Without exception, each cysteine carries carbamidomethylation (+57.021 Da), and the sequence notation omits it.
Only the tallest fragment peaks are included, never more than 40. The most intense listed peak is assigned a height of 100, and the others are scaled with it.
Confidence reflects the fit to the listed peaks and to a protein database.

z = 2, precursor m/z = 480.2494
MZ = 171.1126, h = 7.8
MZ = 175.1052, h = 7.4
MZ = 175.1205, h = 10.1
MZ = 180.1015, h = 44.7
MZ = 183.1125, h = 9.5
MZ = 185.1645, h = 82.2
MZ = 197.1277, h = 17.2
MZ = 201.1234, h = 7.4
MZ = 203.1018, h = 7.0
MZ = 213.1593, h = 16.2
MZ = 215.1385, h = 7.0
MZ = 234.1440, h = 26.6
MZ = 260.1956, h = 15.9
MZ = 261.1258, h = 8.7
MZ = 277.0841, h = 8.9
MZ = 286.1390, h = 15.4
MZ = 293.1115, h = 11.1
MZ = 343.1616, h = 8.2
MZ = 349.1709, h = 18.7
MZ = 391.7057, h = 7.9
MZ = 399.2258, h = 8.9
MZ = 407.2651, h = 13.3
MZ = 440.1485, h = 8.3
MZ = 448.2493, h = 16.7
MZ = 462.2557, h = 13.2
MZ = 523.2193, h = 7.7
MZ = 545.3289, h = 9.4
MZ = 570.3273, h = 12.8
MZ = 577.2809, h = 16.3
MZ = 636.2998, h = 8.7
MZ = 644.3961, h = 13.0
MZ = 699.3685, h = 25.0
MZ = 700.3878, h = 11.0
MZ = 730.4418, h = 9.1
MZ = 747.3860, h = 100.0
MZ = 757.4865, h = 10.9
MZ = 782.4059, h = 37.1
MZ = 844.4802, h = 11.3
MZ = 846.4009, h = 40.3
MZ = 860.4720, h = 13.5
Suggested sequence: IM[Oxidation]EYFIK (secure)
Modifications: oxidation on M2
Formula: C46H70N8O12S
Mass error: +0.9 ppm
Bonds covered: 5 of 6
Neutral mass: 958.484 Da
Stretches of unproven order: I6-K7
Peak labels: 197.1277 b2-CH4SO; 260.1956 y2; 261.1258 b2; 407.2651 y3; 448.2493 precursor-CH4SO^2+; 570.3273 y4; 636.2998 b5-CH4SO; 699.3685 y5; 782.4059 y6-CH4SO; 846.4009 y6

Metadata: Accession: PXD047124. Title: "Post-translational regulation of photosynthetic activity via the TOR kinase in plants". The material is from Nicotiana benthamiana. The sample: material: leaf; treatment: biotin labelling; time: 2 h; extract: streptavidin enrichment of biotinylated proteins. Proteins were cut into peptides with trypsin. Spectra from Q Exactive, fragmentation method HCD.